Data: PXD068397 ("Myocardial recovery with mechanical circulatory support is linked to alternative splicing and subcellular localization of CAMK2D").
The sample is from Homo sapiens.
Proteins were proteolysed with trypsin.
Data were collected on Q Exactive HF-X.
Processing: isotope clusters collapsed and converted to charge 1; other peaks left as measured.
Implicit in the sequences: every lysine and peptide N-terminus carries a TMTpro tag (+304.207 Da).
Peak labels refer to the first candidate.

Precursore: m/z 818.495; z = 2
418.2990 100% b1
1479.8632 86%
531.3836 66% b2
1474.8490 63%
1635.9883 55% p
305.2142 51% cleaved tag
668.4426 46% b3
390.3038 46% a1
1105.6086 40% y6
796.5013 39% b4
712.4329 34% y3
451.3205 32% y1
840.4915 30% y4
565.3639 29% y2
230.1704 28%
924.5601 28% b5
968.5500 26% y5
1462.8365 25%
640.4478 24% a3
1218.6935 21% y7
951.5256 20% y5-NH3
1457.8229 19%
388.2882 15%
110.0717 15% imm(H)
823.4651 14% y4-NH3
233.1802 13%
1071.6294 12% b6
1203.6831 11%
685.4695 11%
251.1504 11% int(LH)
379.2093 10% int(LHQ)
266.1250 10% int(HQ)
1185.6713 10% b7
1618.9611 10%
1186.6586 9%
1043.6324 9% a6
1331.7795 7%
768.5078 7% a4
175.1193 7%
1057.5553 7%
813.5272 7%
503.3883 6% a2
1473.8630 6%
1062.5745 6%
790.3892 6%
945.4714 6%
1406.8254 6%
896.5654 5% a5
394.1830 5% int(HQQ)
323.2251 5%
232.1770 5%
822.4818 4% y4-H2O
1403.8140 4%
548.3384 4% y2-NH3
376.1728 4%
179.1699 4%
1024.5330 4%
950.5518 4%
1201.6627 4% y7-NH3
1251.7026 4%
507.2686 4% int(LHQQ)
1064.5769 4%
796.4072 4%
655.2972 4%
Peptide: ILHQQFNK
Confidence: high, 99%
Elemental formula: C63[13C]14H124N16[15N]4O18
Intensity explained: 68%
Backbone bonds with an ion: 7 of 7
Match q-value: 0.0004
Protein: Coiled-coil domain-containing protein 141 (CCDC141, Q6ZP82)
Residues: 1050-1057
Organism: Homo sapiens
Neutral mass: 1634.975 Da
Order not fixed by the main ion series: none